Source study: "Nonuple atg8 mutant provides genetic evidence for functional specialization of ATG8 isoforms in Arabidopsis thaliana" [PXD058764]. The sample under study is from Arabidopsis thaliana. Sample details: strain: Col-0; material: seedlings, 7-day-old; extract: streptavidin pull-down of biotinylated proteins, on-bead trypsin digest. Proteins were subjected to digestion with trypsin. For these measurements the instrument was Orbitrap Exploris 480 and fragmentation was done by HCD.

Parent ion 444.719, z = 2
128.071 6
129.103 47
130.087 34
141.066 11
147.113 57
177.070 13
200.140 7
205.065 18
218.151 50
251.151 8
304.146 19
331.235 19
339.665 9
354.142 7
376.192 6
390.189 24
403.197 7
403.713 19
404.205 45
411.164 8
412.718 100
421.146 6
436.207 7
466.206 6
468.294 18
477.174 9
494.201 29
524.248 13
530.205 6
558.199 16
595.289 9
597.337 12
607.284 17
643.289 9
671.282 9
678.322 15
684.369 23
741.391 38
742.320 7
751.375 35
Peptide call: M(ox)GSEHLAK
How sure: 90%
Runners-up: none found
PTMs: oxidation on M1
Elemental formula: C36H61N11O13S
Theoretical neutral mass: 887.4171 Da
Cleavages seen: 7 of 7
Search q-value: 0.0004
Observed mass: 887.423 Da
Order not fixed by the main ion series: none
Fragment annotation:
y1 147.11
y2 218.15
y3 331.24
y4 468.29
y5 597.34
y6 684.37
y7 741.39
b2 205.07
b5 558.20
b6 671.28
b7 742.32
y1-H2O 129.10
y1-NH3 130.09
y2-H2O 200.14
b2-CH4SO 141.07
b5-CH4SO 494.20
b6-CH4SO 607.28
b7-CH4SO 678.32
a2 177.07
a5 530.21
a6 643.29
precursor-CH4SO^2 412.72
precursor-NH3^2 436.21
int. HL 251.15
int. SEH 354.14
int. GSEH 411.16